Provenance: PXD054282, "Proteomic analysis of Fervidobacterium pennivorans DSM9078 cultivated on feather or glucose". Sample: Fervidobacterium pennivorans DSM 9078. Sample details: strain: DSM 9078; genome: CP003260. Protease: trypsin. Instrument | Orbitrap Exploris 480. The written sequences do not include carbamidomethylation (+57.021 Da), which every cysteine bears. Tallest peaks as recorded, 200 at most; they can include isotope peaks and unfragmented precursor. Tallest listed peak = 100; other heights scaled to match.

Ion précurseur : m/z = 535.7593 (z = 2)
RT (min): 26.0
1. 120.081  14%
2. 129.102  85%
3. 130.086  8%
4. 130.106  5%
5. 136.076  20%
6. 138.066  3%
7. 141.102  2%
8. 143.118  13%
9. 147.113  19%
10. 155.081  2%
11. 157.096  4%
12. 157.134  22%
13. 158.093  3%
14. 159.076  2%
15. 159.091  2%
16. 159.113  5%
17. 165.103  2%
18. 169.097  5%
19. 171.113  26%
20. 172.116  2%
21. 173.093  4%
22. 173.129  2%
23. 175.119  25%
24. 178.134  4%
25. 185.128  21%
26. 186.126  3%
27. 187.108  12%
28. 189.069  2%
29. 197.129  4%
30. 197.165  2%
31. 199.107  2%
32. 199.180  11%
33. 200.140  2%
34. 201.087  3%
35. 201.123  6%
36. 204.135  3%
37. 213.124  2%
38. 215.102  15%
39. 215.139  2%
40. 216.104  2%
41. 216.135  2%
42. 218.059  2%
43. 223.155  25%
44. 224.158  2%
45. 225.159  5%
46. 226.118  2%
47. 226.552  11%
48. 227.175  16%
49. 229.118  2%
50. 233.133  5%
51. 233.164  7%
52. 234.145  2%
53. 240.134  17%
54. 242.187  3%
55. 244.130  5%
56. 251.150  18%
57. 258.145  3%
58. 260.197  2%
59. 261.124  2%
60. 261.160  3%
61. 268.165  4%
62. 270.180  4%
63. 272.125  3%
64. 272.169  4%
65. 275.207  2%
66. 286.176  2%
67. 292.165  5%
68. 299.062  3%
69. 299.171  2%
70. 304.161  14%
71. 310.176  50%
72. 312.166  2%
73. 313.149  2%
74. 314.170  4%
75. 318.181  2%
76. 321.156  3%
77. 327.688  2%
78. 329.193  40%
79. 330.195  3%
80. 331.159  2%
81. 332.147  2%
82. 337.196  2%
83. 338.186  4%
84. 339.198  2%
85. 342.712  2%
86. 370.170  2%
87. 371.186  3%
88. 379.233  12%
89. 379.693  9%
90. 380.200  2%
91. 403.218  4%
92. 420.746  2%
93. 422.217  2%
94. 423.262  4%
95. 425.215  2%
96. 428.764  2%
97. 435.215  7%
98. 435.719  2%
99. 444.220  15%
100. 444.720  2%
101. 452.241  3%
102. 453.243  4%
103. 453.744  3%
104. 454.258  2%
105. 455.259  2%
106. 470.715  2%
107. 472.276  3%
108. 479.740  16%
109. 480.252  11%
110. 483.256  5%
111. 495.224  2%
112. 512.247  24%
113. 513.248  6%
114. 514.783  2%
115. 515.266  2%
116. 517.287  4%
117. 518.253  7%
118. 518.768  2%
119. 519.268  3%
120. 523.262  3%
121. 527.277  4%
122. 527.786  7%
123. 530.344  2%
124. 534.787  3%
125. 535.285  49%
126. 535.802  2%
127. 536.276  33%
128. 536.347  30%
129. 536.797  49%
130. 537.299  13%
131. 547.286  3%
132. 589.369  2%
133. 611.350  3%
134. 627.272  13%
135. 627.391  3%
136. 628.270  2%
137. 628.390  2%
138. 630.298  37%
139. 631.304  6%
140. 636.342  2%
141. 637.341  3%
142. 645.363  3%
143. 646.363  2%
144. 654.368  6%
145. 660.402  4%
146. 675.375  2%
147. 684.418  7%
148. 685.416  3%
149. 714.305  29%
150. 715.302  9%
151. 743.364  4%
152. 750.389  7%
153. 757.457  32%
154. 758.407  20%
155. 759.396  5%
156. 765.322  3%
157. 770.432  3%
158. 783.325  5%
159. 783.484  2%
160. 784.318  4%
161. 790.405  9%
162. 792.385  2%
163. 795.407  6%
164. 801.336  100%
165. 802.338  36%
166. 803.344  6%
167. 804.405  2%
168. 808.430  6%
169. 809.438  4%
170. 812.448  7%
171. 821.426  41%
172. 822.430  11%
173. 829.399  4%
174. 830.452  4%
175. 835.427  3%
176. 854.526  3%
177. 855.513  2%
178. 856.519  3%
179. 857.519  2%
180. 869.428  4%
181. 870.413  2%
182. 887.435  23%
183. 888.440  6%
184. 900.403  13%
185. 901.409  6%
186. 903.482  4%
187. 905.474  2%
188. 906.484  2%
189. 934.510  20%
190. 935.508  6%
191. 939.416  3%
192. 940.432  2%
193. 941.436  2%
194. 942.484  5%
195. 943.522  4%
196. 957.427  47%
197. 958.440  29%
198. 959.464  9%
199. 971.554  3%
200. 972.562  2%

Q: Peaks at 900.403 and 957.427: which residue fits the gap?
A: The gap equals 57.024 and corresponds to glycine (G), which has a residue mass of 57.021.

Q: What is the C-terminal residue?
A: It is arginine (R).

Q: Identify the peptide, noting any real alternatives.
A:
#1 LGVSSDSSYR	99%

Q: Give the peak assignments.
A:
136.076: imm Y
143.118: a2
158.093: y1-NH3
171.113: b2
172.116: b2+i
175.119: y1
226.118: int. GVS-H2O
242.187: a3
244.130: int. GVS
270.180: b3
321.156: y2-NH3
331.159: int. GVSS
338.186: y2
339.198: b4-H2O
425.215: y3
495.224: y4-NH3
512.247: y4
513.248: y4+i
627.272: y5
628.270: y5+i
714.305: y6
715.302: y6+i
783.325: y7-H2O
784.318: y7-NH3
801.336: y7
802.338: y7+i
803.344: y7+2i
900.403: y8
901.409: y8+i
939.416: y9-H2O
957.427: y9

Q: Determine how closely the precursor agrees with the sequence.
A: That is an error of 0.0 ppm, since the calculated m/z is 535.7593.

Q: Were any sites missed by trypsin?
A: No missed cleavages.